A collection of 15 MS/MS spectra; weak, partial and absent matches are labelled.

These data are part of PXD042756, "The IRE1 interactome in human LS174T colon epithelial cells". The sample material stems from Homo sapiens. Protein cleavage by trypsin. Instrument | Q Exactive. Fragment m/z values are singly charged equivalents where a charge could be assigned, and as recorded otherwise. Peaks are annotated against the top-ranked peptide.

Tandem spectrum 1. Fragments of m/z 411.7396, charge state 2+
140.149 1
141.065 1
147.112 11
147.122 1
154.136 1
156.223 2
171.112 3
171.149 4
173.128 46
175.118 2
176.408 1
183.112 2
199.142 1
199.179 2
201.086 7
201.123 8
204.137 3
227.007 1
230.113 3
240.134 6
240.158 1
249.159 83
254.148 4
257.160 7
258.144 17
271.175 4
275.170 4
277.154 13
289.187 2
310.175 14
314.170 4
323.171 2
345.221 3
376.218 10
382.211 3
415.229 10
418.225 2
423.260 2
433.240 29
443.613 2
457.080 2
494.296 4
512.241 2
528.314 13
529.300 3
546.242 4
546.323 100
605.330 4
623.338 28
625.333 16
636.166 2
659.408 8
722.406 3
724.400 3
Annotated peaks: 147.112 = y1; 275.170 = y2; 376.218 = y3; 433.240 = y4; 546.323 = y5; 659.408 = y6; 277.154 = b2; 257.160 = y2-H2O; 258.144 = y2-NH3; 415.229 = y4-H2O; 528.314 = y5-H2O; 529.300 = y5-NH3; 249.159 = a2; 171.112 = internal LG; 230.113 = internal TQ
Plausible peptides:
- YILGTQK: high
Precursor mass error: -0.1 ppm; Matched intensity: 61%; Backbone bonds with an ion: 6 of 6; Termini: one end was not made by the enzyme

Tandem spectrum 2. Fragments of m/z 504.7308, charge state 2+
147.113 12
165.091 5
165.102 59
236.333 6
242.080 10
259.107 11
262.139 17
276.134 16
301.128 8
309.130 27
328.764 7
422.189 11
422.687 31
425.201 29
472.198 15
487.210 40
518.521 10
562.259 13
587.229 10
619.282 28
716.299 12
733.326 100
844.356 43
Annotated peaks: 147.113 = y1; 262.139 = y2; 425.201 = y3; 562.259 = y4; 619.282 = y5; 733.326 = y6; 276.134 = b2; 716.299 = y6-NH3; 844.356 = y7-NH3; 422.189 = y7-H2O^2; 259.107 = b2-NH3; 301.128 = internal HY; 309.130 = internal NGH
Plausible peptides:
- FQNGHYDK: high
Precursor mass error: +0.9 ppm; Matched intensity: 63%; Backbone bonds with an ion: 6 of 7; Termini: one end was not made by the enzyme

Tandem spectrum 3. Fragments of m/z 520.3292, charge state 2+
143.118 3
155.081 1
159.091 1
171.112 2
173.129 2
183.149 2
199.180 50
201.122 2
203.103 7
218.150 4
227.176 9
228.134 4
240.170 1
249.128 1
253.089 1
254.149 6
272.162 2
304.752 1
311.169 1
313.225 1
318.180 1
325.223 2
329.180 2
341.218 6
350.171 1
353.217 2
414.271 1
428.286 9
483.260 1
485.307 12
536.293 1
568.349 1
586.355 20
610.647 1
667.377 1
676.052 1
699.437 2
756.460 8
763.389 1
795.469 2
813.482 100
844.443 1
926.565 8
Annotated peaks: 218.150 = y2; 428.286 = y4; 485.307 = y5; 586.355 = y6; 699.437 = y7; 756.460 = y8; 813.482 = y9; 926.565 = y10; 227.176 = b2; 341.218 = b4; 201.122 = y2-NH3; 313.225 = y3-H2O; 568.349 = y6-H2O; 795.469 = y9-H2O; 199.180 = a2; 143.118 = internal IG-CO; 155.081 = internal GP; 171.112 = internal IG; 228.134 = internal IGG; 254.149 = internal GIT-H2O; 272.162 = internal GIT; 329.180 = internal GGIT
Plausible peptides:
- LIGGITGPIAK: high
Precursor mass error: +0.1 ppm; Matched intensity: 88%; Backbone bonds with an ion: 8 of 10; Termini: one end was not made by the enzyme

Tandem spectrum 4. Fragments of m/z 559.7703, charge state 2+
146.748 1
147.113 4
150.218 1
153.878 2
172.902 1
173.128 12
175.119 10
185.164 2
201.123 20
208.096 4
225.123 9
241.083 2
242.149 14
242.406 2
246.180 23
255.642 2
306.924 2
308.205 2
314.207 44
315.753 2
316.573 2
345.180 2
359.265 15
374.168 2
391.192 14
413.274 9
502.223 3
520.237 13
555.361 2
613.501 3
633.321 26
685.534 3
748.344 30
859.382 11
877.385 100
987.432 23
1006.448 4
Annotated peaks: 175.119 = y1; 391.192 = y3; 520.237 = y4; 633.321 = y5; 748.344 = y6; 877.385 = y7; 242.149 = b2; 374.168 = y3-NH3; 502.223 = y4-H2O; 859.382 = y7-H2O; 987.432 = y8-H2O; 225.123 = b2-NH3
Plausible peptides:
- LQEDLESER: high
Precursor mass error: +0.8 ppm; Matched intensity: 60%; Backbone bonds with an ion: 6 of 8; Termini: one end was not made by the enzyme

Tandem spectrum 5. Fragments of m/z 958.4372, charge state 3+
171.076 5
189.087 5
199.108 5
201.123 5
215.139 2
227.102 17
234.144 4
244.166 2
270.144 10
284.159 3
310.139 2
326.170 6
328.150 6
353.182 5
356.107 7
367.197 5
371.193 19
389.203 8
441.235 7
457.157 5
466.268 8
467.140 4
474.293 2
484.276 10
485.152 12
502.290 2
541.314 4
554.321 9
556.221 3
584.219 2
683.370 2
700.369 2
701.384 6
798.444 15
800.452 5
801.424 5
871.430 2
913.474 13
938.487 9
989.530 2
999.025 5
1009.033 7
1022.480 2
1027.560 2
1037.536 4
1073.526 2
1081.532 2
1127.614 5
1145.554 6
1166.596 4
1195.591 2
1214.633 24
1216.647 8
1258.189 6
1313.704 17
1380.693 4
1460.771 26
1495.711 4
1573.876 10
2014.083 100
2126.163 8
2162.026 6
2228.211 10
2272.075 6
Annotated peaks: 700.369 = y6; 801.424 = y7; 938.487 = y8; 1037.536 = y9; 1166.596 = y10; 1380.693 = y12; 1495.711 = y13; 871.430 = y15^2; 2162.026 = y18; 1081.532 = y18^2; 1145.554 = y19^2; 356.107 = b3; 485.152 = b4; 584.219 = b5; 2272.075 = y19-H2O; 467.140 = b4-H2O; 457.157 = a4
Plausible peptides:
- [Formyl]-DDPEVQFSWFVDDVEVHTAQTQPR: medium

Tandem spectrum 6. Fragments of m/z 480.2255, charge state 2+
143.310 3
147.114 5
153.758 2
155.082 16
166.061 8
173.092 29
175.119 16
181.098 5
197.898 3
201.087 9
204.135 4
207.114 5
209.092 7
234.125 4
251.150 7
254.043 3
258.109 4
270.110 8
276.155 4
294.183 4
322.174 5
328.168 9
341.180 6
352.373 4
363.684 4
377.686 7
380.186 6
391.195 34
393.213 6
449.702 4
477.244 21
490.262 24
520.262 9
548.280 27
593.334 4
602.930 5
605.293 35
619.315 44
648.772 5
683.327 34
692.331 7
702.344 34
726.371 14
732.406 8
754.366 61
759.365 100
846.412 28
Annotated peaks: 175.119 = y1; 391.195 = y3; 490.262 = y4; 605.293 = y5; 702.344 = y6; 759.365 = y7; 380.186 = y7^2; 201.087 = b2; 258.109 = b3; 173.092 = a2; 155.082 = internal GP; 270.110 = internal GPD
Plausible peptides:
- AEGPDVSER: high
Precursor mass error: +0.9 ppm; Matched intensity: 46%; Backbone bonds with an ion: 6 of 8; Termini: one end was not made by the enzyme

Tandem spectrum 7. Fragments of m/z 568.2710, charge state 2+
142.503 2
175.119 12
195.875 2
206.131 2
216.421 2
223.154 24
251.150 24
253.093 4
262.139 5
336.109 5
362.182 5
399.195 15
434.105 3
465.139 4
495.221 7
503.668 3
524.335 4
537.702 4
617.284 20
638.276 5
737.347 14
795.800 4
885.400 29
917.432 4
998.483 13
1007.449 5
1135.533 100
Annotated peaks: 262.139 = y2; 399.195 = y3; 885.400 = y7; 998.483 = y8; 251.150 = b2; 638.276 = b5; 737.347 = b6; 495.221 = b8^2; 362.182 = b3-H2O; 223.154 = a2; 1135.533 = prec; 253.093 = internal HD
Plausible peptides:
- HLEEEVHDK: high
Precursor mass error: -2.7 ppm; Matched intensity: 76%; Backbone bonds with an ion: 6 of 8; Termini: one end was not made by the enzyme

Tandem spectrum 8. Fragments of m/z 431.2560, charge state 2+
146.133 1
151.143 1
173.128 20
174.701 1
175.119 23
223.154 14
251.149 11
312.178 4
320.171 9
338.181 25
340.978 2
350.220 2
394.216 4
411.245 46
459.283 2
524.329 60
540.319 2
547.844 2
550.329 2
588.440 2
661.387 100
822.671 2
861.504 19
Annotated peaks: 175.119 = y1; 312.178 = y2; 411.245 = y3; 524.329 = y4; 661.387 = y5; 338.181 = b3; 550.329 = b5; 394.216 = y3-NH3; 320.171 = b3-H2O; 173.128 = a2; 861.504 = prec; 223.154 = internal LH-CO; 251.149 = internal LH; 350.220 = internal HIV
Plausible peptides:
- SLHIVHR: high
Precursor mass error: -0.7 ppm; Matched intensity: 95%; Backbone bonds with an ion: 5 of 6; Termini: one end was not made by the enzyme

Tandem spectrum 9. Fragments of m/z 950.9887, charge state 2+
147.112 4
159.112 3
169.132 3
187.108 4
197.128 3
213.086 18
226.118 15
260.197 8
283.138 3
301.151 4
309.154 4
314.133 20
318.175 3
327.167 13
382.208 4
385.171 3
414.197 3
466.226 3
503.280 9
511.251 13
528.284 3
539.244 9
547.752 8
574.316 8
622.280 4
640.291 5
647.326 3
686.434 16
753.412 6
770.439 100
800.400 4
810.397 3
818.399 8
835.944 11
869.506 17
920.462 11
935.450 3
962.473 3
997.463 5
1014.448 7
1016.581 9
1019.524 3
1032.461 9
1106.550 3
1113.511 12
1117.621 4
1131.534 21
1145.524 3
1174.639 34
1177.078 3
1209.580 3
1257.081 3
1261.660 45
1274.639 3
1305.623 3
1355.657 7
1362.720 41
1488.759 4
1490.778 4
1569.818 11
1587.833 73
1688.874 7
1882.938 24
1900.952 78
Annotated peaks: 147.112 = y1; 260.197 = y2; 503.280 = y4; 574.316 = y5; 770.439 = y7; 869.506 = y8; 1016.581 = y9; 1117.621 = y10; 1174.639 = y11; 1362.720 = y13; 1490.778 = y14; 1587.833 = y15; 1688.874 = y16; 213.086 = b2; 314.133 = b3; 539.244 = b5; 640.291 = b6; 1032.461 = b10; 1131.534 = b11; 753.412 = y7-NH3; 1569.818 = y15-H2O; 835.944 = y16-H2O^2; 622.280 = b6-H2O; 1014.448 = b10-H2O; 1113.511 = b11-H2O; 511.251 = a5; 1900.952 = prec; 169.132 = internal VP-CO; 197.128 = internal VP; 226.118 = internal PQ; 309.154 = internal TPQ-H2O; 327.167 = internal TPQ; 382.208 = internal PVAN; 414.197 = internal PQTS
Plausible peptides:
- PDTPQTSGTFVPVANELK: high
Precursor mass error: +2.6 ppm; Matched intensity: 75%; Backbone bonds with an ion: 14 of 17

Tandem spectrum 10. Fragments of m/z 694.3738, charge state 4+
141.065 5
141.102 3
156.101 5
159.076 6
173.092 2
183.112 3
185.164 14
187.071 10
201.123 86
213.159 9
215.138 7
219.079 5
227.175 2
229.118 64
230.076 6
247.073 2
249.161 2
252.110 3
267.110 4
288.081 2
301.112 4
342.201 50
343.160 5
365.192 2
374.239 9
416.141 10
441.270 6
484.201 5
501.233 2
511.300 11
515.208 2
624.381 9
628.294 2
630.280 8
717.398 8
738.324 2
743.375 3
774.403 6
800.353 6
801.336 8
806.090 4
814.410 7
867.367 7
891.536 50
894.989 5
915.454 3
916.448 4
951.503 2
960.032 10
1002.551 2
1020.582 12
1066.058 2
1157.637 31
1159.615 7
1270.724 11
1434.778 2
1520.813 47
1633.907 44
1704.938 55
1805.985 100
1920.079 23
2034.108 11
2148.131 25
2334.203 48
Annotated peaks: 374.239 = y3; 511.300 = y4; 624.381 = y5; 891.536 = y8; 1020.582 = y9; 1157.637 = y10; 1270.724 = y11; 717.398 = y12^2; 1520.813 = y13; 1633.907 = y14; 1704.938 = y15; 1805.985 = y16; 960.032 = y17^2; 2034.108 = y18; 2148.131 = y19; 2334.203 = y21; 229.118 = b2; 342.201 = b3; 441.270 = b4; 894.989 = y16-NH3^2; 1066.058 = y19-NH3^2; 201.123 = a2; 159.076 = internal GE-CO; 173.092 = internal TA; 185.164 = internal LV-CO; 187.071 = internal GE; 213.159 = internal LV; 215.138 = internal LT; 227.175 = internal IL; 230.076 = internal ND; 252.110 = internal HN; 267.110 = internal HE; 301.112 = internal GEN; 343.160 = internal NDL; 365.192 = internal LHN; 416.141 = internal GEND
Plausible peptides:
- DILVGENDLTALSYLHEPAVLHNLK: high
Precursor mass error: +0.4 ppm; Matched intensity: 86%; Backbone bonds with an ion: 18 of 24; Termini: one end was not made by the enzyme

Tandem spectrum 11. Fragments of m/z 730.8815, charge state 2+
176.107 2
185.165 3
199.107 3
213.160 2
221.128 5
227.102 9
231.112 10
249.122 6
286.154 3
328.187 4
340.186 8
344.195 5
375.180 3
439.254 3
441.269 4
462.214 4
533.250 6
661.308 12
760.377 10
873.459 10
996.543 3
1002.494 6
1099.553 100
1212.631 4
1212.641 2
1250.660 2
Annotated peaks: 375.180 = y3; 462.214 = y4; 533.250 = y5; 661.308 = y6; 760.377 = y7; 873.459 = y8; 1002.494 = y9; 1099.553 = y10; 1212.641 = y11; 249.122 = b2; 231.112 = b2-H2O; 344.195 = b3-H2O; 221.128 = a2; 185.165 = internal LV-CO; 199.107 = internal PE-CO; 213.160 = internal LV; 227.102 = internal PE; 340.186 = internal IPE; 439.254 = internal PELV
Plausible peptides:
- FTIPELVQASPCR: high
Precursor mass error: -0.6 ppm; Matched intensity: 91%; Backbone bonds with an ion: 9 of 12; Termini: one end was not made by the enzyme

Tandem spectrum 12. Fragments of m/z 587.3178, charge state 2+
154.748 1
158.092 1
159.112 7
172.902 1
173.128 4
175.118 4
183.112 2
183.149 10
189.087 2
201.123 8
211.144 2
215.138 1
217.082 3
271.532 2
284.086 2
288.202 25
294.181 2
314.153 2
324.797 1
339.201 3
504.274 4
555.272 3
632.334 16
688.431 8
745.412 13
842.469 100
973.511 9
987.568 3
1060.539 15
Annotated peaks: 175.118 = y1; 288.202 = y2; 504.274 = y4; 632.334 = y5; 745.412 = y6; 842.469 = y7; 973.511 = y8; 1060.539 = y9; 201.123 = b2; 158.092 = y1-NH3; 183.112 = b2-H2O; 314.153 = b3-H2O; 173.128 = a2; 183.149 = internal PL-CO; 189.087 = internal TD-CO; 211.144 = internal PL; 217.082 = internal TD; 339.201 = internal PLQ; 555.272 = internal PLQTD
Plausible peptides:
- ISMPLQTDLR: high
Precursor mass error: -1.1 ppm; Matched intensity: 89%; Backbone bonds with an ion: 8 of 9; Termini: one end was not made by the enzyme

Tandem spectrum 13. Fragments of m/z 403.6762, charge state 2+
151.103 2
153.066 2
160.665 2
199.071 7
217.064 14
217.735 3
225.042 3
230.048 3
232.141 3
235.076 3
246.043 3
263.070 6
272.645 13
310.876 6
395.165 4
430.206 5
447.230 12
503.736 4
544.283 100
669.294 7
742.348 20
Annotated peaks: 232.141 = y2; 447.230 = y4; 544.283 = y5; 272.645 = y5^2; 263.070 = b2; 430.206 = y4-NH3; 199.071 = b2-CH4SO; 235.076 = a2; 395.165 = prec-NH3^2
Plausible peptides:
- M[Oxidation]DPNTGR: fairly high
Precursor mass error: -1.2 ppm; Matched intensity: 69%; Backbone bonds with an ion: 3 of 6

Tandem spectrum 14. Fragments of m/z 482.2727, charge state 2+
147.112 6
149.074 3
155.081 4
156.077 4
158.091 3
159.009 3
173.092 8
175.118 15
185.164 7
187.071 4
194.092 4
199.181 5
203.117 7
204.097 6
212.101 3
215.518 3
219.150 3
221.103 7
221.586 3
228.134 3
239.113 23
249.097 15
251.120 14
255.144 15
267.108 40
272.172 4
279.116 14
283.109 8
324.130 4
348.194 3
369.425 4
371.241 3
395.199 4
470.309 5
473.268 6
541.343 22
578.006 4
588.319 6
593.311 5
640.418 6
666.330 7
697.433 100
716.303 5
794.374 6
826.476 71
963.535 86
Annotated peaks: 175.118 = y1; 272.172 = y2; 371.241 = y3; 470.309 = y4; 541.343 = y5; 640.418 = y6; 697.433 = y7; 826.476 = y8; 267.108 = b2; 324.130 = b3; 212.101 = b4^2; 593.311 = b6; 158.091 = y1-NH3; 255.144 = y2-NH3; 249.097 = b2-H2O; 239.113 = a2; 473.268 = prec-H2O^2; 963.535 = prec; 187.071 = internal EG; 228.134 = internal GVA
Plausible peptides:
- HEGVAVVPR: high
Precursor mass error: +1.1 ppm; Matched intensity: 75%; Backbone bonds with an ion: 8 of 8; Termini: one end was not made by the enzyme

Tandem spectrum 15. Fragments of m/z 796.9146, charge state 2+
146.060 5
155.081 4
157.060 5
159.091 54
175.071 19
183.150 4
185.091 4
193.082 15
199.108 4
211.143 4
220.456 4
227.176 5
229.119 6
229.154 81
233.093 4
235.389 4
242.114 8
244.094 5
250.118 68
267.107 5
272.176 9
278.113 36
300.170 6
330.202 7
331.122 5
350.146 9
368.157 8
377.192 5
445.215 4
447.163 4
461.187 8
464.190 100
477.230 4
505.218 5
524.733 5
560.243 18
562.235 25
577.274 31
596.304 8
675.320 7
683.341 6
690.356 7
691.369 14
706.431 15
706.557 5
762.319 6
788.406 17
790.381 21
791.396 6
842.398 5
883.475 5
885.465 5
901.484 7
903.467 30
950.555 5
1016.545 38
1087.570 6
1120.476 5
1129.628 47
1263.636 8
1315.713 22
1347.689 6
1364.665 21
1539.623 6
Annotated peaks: 229.154 = y2; 330.202 = y3; 596.304 = y5; 790.381 = y7; 903.467 = y8; 1016.545 = y9; 1129.628 = y10; 1315.713 = y11; 278.113 = b2; 464.190 = b3; 577.274 = b4; 690.356 = b5; 1263.636 = b10; 1364.665 = b11; 211.143 = y2-H2O; 885.465 = y8-H2O; 447.163 = b3-NH3; 560.243 = b4-NH3; 250.118 = a2; 788.406 = prec-NH3^2; 199.108 = internal TP; 227.176 = internal LL; 267.107 = internal HE; 272.176 = internal WL-CO; 300.170 = internal WL; 350.146 = internal HET-H2O; 368.157 = internal HET; 461.187 = internal GHHE; 159.091 = imm(W)
Plausible peptides:
- NYWLLIGHHETPL: high
Precursor mass error: -0.0 ppm; Matched intensity: 73%; Backbone bonds with an ion: 8 of 12; Termini: one end was not made by the enzyme